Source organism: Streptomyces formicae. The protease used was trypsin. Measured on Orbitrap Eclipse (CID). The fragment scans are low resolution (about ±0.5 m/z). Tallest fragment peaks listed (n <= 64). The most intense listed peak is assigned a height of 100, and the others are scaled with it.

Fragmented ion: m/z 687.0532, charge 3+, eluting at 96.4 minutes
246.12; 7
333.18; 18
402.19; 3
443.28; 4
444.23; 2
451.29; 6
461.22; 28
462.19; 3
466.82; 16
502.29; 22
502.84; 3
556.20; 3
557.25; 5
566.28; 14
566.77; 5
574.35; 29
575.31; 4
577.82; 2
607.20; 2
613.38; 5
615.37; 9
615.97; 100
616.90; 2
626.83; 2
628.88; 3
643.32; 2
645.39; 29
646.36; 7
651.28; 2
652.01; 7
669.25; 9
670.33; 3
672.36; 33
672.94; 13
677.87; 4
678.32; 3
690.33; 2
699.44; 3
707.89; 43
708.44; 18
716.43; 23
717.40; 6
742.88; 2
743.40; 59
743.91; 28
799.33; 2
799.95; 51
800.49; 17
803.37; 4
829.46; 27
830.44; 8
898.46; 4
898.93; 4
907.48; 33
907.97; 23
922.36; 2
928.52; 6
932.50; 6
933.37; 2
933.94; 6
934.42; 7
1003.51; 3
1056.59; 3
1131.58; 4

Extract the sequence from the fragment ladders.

Neutral precursor mass: 2058.138 Da, from m/z 687.0532 at charge 3+.

y series, reading in from the C-terminus, initial value water plus a proton (19.018):
y2 246.12: +227.10 = a gap that could be A + R, or L/I + N, or Q + V
y3 333.18: +87.06 = S
y4 461.22: +128.04 = Q
y5 574.35: +113.13 = L/I
y6 645.39: +71.04 = A
y7 716.43: +71.04 = A
y8 829.46: +113.03 = L/I
y9 928.52: +99.06 = V
y10 1056.59: +128.07 = Q
How far from the last y ion to MH+? 1002.56 = a gap, left open

b series (read from the N-terminus; start 1.007, a proton):
b(n) 690.33: +689.32 = a gap, left open
b(n) 803.37: +113.04 = L/I
b(n) 932.50: +129.13 = E
b(n) 1003.51: +71.01 = A
b(n) 1131.58: +128.07 = Q

Sequence with mass gaps: [gap 689.32]LEAQVLAALQS[gap 227.10]. L = Leu or Ile.

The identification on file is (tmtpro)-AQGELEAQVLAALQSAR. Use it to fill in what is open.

(tmtpro)-AQGE weighs 689.367, for the gap of 689.32.
AR weighs 227.138, for the gap of 227.10.
Calculated mass 2058.139 Da; observed 2058.138 Da.

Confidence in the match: 99%
Ion assignments:
m/z 246.12: y2
m/z 333.18: y3
m/z 461.22: y4
m/z 574.35: y5
m/z 645.39: y6
m/z 716.43: y7
m/z 829.46: y8
m/z 928.52: y9
m/z 1056.59: y10
m/z 628.88: y12^2
m/z 690.33: b4
m/z 803.37: b5
m/z 932.50: b6
m/z 466.82: b6^2
m/z 1003.51: b7
m/z 502.29: b7^2
m/z 1131.58: b8
m/z 566.28: b8^2
m/z 615.97: b9^2
m/z 707.89: b11^2
m/z 743.40: b12^2
m/z 799.95: b13^2
m/z 907.48: b15^2
m/z 443.28: y4-H2O
m/z 898.46: b15-H2O^2
m/z 672.36: b10^2 or b4-H2O
m/z 462.19: y4 isotope
m/z 575.31: y5 isotope
m/z 646.36: y6 isotope
m/z 717.40: y7 isotope
m/z 830.44: y8 isotope
m/z 933.37: b6 isotope